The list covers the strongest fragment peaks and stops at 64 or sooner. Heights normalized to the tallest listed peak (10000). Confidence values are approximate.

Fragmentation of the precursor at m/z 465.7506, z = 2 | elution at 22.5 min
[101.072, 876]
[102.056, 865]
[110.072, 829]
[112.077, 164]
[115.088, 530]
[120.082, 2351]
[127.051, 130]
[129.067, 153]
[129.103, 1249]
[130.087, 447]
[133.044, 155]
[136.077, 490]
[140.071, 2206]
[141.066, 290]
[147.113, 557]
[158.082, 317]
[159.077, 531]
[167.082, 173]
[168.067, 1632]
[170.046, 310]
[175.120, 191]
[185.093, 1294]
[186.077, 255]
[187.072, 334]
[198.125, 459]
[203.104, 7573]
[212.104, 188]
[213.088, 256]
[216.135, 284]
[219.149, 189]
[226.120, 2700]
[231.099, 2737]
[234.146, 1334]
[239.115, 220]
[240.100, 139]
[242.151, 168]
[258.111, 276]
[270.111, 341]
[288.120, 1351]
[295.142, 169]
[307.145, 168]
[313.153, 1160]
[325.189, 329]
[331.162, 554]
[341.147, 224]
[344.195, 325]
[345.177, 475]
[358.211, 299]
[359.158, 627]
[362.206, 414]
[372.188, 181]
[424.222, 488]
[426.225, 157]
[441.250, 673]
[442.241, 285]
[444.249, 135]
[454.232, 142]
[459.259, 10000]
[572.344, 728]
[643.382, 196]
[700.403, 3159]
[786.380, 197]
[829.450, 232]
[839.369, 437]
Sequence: TEQPINTK (confidence 0.55); TEQIPNTK (confidence 0.40)
The order of two neighbouring residues is in doubt.
Fragment assignments for the first candidate:
y1: 147.113
y3: 362.206
y5: 572.344
y6: 700.403
y7: 829.450
b2: 231.099
b3: 359.158
y1-18: 129.103
y1-17: 130.087
y3-18: 344.195
y3-17: 345.177
b2-18: 213.088
b3-18: 341.147
a2: 203.104
a3: 331.162
int(PIN): 325.189
Q immonium: 101.072
E immonium: 102.056

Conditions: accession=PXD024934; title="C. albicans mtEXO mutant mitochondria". Species of origin: Candida albicans. Sample details: material: isolated mitochondria; extract: FASP trypsin digest. Protein digestion was performed with trypsin. Peptides were fragmented with HCD and the spectra were recorded on LTQ Orbitrap Elite.